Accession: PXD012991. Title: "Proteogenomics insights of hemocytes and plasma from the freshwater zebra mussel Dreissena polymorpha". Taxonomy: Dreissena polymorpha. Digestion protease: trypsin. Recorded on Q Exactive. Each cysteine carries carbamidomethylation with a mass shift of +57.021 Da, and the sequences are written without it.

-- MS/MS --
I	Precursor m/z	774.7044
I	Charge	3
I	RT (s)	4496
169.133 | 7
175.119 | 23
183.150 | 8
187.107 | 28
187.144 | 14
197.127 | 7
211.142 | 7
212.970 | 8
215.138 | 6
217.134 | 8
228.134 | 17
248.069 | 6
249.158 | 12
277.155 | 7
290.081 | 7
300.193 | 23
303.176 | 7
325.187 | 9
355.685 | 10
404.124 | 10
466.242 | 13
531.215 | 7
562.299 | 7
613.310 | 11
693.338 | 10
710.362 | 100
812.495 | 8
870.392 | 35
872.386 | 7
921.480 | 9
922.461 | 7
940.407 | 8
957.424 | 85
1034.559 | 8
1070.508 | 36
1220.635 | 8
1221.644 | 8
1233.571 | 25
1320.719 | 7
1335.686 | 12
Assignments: 175.119 is y1, 187.107 is b2, 248.069 is SC internal, 249.158 is LY-CO internal, 277.155 is LY internal, 290.081 is CE internal, 300.193 is b3, 303.176 is y2, 355.685 is y5²⁺, 404.124 is CEN internal, 466.242 is y3, 613.310 is y4, 693.338 is y5-NH3, 710.362 is y5, 870.392 is y6, 872.386 is b8-NH3, 957.424 is y7, 1070.508 is y8, 1233.571 is y9
Proposed peptides:
1. SVIVCENSSLYLSCPFYQR [0.99]
PTMs: only the fixed ones; Formula: C102H156N26O32S2; Error: +4.0 ppm; Intensity explained: 72%; Bonds covered: 11 of 18; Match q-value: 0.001; Measured neutral mass: 2321.091 Da